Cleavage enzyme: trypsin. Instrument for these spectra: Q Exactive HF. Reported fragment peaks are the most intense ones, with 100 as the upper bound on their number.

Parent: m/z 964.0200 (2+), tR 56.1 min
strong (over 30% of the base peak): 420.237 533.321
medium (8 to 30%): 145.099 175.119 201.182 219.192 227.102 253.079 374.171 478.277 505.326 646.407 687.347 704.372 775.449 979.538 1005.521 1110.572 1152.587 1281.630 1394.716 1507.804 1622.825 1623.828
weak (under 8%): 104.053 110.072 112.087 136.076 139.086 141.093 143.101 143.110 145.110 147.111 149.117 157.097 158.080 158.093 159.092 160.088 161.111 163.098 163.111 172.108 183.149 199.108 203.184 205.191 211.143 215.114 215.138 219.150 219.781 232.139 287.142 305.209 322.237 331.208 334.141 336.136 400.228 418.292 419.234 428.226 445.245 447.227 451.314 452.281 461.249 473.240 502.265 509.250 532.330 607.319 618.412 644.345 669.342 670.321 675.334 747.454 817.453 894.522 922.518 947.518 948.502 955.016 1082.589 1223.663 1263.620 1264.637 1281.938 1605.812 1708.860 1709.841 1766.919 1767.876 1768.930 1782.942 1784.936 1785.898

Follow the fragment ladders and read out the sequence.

At charge 2+, a precursor m/z of 964.0200 gives a neutral mass of 1926.025 Da.

Start at 19.018 (water plus a proton) and follow the y series from the C-terminus:
y1 175.119: +156.101 = R
y2 232.139: +57.020 = G
y3 331.208: +99.069 = V
y4 478.277: +147.069 = F
y5 607.319: +129.042 = E
y6 704.372: +97.053 = P
y7 817.453: +113.081 = L/I
y8 948.502: +131.049 = M
y9 1005.521: +57.019 = G
y10 1152.587: +147.066 = F
y11 1281.630: +129.043 = E
y12 1394.716: +113.086 = L/I
y13 1507.804: +113.088 = L/I
Remaining mass between the last y ion and MH+: 419.23 = D with the terminal +304.21

Reading from the N-terminal end, the b series starts at a proton (1.007):
b1 420.237: +419.230 = D with the terminal +304.21
b2 533.321: +113.084 = L/I
b3 646.407: +113.086 = L/I
b4 775.449: +129.042 = E
b5 922.518: +147.069 = F
b6 979.538: +57.020 = G
b7 1110.572: +131.034 = M
b8 1223.663: +113.091 = L/I

The matching peptide is (+304.21)-DLIEFGMIPEFVGR; 1926.023 Da is its calculated mass. Caveat: nothing in these steps tells L from I.

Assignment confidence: confident, 99%
Peak assignments:
175.119: y(1)
232.139: y(2)
331.208: y(3)
478.277: y(4)
607.319: y(5)
704.372: y(6)
817.453: y(7)
948.502: y(8)
1005.521: y(9)
1152.587: y(10)
1281.630: y(11)
1394.716: y(12)
1507.804: y(13)
420.237: b(1)
533.321: b(2)
646.407: b(3)
775.449: b(4)
922.518: b(5)
979.538: b(6)
1110.572: b(7)
1223.663: b(8)
158.093: y(1)-NH3
215.114: y(2)-NH3
461.249: y(4)-NH3
687.347: y(6)-NH3
400.228: y(7)-H2O 2+
1263.620: y(11)-H2O
505.326: a(2)
618.412: a(3)
747.454: a(4)
894.522: a(5)
1082.589: a(7)
955.016: parent-H2O 2+
157.097: int(VG)
183.149: int(IP-CO)
199.108: int(PE-CO)
211.143: int(IP)
227.102: int(PE)
334.141: int(EFG)
336.136: int(FGM)
374.171: int(PEF)
473.240: int(PEFV)
104.053: immonium M
112.087: immonium R-NH3